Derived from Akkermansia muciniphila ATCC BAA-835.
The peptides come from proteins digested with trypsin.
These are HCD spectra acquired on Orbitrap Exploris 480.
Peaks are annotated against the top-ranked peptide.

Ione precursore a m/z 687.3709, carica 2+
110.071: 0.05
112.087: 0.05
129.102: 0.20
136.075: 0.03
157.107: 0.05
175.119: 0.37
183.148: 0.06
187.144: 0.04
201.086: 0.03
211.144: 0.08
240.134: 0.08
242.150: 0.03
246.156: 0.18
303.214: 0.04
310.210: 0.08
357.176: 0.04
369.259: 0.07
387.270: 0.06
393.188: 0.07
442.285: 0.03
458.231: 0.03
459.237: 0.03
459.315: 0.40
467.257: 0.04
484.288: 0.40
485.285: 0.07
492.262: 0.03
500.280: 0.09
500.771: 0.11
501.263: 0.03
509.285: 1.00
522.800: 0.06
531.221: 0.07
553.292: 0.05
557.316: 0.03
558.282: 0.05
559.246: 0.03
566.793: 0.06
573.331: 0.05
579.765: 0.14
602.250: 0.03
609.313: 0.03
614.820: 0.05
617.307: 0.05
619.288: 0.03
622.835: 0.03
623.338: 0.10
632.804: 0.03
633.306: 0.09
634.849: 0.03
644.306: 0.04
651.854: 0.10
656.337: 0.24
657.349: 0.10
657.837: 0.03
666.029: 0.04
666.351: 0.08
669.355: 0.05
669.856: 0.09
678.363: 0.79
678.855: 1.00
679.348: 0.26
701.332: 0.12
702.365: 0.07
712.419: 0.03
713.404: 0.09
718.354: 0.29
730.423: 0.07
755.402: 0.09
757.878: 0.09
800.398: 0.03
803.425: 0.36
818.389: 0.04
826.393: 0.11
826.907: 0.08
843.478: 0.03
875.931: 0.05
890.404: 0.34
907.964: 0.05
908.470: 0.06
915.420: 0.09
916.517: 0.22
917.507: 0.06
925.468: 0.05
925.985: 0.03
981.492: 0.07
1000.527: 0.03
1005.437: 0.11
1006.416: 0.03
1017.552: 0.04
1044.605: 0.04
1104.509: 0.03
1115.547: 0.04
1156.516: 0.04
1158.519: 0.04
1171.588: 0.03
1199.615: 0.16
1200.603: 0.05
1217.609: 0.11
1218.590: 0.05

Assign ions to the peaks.
y1 +R: 175.119
y3 +LV: 387.270
y5 +GE: 573.331
y6 +E: 702.365
y7 +T: 803.425
y8 +I: 916.517
y9 +K: 1044.605
y9++: 522.800
y11++ +AE: 622.835
b2 +EA: 201.086
b4 +EK: 458.231
b11: 1199.615
y1-H2O: 157.107
y3-H2O: 369.259
b5-H2O: 553.292
precursor-H2O++: 678.363
precursor-NH3++: 678.855
immonium R-NH3: 112.087

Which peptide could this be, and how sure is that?
EAEKITEGELVR (0.99)

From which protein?
Uncharacterized protein (Amuc_1409, B2UKV9), residues 112 to 123.

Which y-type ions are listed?
y1, y3, y5, y6, y7, y8, y9 and y11.

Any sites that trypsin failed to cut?
Missed cleavages: 1; C-terminal to K4.